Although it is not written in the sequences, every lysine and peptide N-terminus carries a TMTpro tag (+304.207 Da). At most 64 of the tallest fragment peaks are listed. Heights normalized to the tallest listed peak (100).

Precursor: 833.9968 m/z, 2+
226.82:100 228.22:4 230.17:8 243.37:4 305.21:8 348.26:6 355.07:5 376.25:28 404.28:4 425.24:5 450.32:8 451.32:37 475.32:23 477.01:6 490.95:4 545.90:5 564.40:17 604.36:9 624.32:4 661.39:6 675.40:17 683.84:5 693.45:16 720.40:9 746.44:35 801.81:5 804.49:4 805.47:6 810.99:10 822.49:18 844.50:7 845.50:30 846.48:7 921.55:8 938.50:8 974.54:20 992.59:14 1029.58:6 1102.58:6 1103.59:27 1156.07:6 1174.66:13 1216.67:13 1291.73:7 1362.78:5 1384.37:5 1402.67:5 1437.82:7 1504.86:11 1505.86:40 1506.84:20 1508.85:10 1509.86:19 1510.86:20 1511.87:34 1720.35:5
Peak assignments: 451.32 = y1, 746.44 = b5, 845.50 = b6, 376.25 = b1, 1103.59 = b8, 475.32 = b2, 974.54 = b7, 822.49 = y4, 564.40 = y2, 675.40 = b4, 693.45 = y3, 992.59 = y6, 1216.67 = b9, 1174.66 = y8-H2O, 604.36 = b3, 305.21 = tag ion, 921.55 = y5, 1291.73 = y9, 348.26 = a1, 805.47 = y4-NH3
Interpretation: AVT[Formyl]AAVEELK [90%]
Theoretical neutral mass: 1665.9798 Da | Measured neutral mass: 1665.979 Da

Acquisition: The protease here was trypsin. Source instrument: Orbitrap Fusion Lumos.